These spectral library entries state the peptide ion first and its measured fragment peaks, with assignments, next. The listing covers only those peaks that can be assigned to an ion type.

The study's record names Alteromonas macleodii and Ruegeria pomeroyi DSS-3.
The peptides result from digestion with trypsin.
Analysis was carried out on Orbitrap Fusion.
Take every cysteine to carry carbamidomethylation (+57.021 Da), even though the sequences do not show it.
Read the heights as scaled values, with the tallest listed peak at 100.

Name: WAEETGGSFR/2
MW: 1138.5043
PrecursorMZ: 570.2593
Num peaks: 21
159.091 99 imm(W)
173.092 5 int. AE-CO
175.119 30 y1+
201.086 6 int. AE
230.129 48 a2+
258.123 35 b2+
259.092 4 int. EE
305.160 7 y2-NH3+
322.186 6 y2+
387.165 9 b3+
466.241 13 y4+
506.235 5 y5-NH3+
523.262 56 y5+
607.284 5 y6-NH3+
624.309 71 y6+
735.342 13 y7-H2O+
753.352 49 y7+
864.382 17 y8-H2O+
882.394 100 y8+
935.415 5 y9-H2O+
953.432 78 y9+
Estimated probability: 99%

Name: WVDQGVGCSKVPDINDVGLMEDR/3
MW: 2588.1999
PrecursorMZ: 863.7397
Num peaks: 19
159.091 33 imm(W)
175.119 30 y1+
258.160 69 a2+
286.155 18 b2+
290.145 10 y2+
301.114 10 int. DQG
401.198 9 y7-H2O++
550.227 9 y4+
687.322 9 y12++
720.333 43 y6+
819.401 29 y7+
934.428 12 y8+
952.949 7 y17++
1048.472 20 y9+
1152.534 12 y21++
1161.553 18 y10+
1216.578 7 b11+
1373.636 100 y12+
1472.701 12 y13+
Estimated probability: 99%

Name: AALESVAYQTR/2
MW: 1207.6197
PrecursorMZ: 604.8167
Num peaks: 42
157.133 7 int. AL-CO
158.092 3 y1-NH3+
159.113 4 int. SV-CO
175.119 12 y1+
185.128 8 int. AL
187.107 3 int. SV
199.071 3 int. ES-H2O
207.113 2 int. AY-CO
212.103 2 int. QT-H2O
215.139 16 int. LE-CO
217.082 2 int. ES
230.113 2 int. QT
235.107 2 int. AY
240.134 5 int. SVA-H2O
243.134 25 int. LE
256.165 24 b3+
258.144 3 int. SVA
259.140 4 y2-NH3+
276.166 8 y2+
292.128 3 int. YQ
312.153 6 int. LES-H2O
314.170 5 int. ALE
330.165 7 int. LES
357.212 4 a4+
363.165 2 int. AYQ
385.207 5 b4+
387.196 5 y3-NH3+
404.225 12 y3+
454.224 3 b5-H2O+
472.234 2 b5+
550.261 3 y4-NH3+
553.298 2 b6-H2O+
567.287 36 y4+
621.300 3 y5-NH3+
638.324 82 y5+
737.392 34 y6+
806.415 4 y7-H2O+
807.404 3 y7-NH3+
824.425 100 y7+
935.456 10 y8-H2O+
953.467 60 y8+
1066.550 13 y9+
Estimated probability: 99%

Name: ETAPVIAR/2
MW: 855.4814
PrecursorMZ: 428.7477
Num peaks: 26
157.134 2 int. IA-CO
158.093 6 y1-NH3+
169.097 5 int. AP
169.133 40 int. PV-CO
173.092 5 int. TA
175.119 35 y1+
185.128 3 int. IA
197.128 21 int. PV
203.103 8 a2+
213.087 27 b2-H2O+
229.130 9 y2-NH3+
231.098 6 b2+
246.156 25 y2+
268.165 3 int. APV
278.184 53 y5++
284.123 5 b3-H2O+
310.212 6 int. PVI
342.214 6 y3-NH3+
359.240 61 y3+
381.179 3 b4-H2O+
381.249 4 int. APVI
458.308 44 y4+
538.337 5 y5-NH3+
555.361 100 y5+
626.398 28 y6+
727.448 3 y7+
Estimated probability: 99%

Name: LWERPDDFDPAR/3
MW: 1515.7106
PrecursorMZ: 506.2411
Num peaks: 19
158.092 5 y1-NH3+
159.091 14 imm(W)
169.097 4 int. PA
175.119 53 y1+
185.092 5 int. PD-CO
213.087 5 int. PD
272.176 16 a2+
300.170 4 b2+
325.198 5 y3-H2O+
326.182 9 y3-NH3+
343.208 100 y3+
441.209 4 y4-NH3+
458.235 16 y4+
605.303 25 y5+
609.280 22 y10++
702.319 26 y11++
720.331 4 y6+
912.418 5 b7+
932.405 8 y8+
Estimated probability: 90%